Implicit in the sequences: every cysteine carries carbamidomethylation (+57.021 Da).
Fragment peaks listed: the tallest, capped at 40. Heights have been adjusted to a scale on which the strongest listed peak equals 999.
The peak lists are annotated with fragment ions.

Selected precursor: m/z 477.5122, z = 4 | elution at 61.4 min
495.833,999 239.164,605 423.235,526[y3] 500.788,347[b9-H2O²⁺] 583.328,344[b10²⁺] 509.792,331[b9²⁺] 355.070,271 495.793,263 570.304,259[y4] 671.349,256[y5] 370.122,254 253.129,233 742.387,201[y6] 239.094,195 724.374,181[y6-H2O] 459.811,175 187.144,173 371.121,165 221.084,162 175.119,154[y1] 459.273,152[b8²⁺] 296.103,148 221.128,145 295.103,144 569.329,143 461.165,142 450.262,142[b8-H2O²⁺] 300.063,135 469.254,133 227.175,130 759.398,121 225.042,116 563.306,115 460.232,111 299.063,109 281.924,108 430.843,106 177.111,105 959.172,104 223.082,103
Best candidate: RRTVAFVSTFATFFTR - 90%
Modifications: none
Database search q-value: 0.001
Measured neutral mass: 1906.020 Da
Stretches of unproven order: R1-S8, F14-T15

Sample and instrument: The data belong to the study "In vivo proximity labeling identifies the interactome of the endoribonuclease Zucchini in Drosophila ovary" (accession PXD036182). The origin of the sample is Drosophila melanogaster. Proteolysis: trypsin. Instrument: Orbitrap Eclipse (fragmentation by HCD).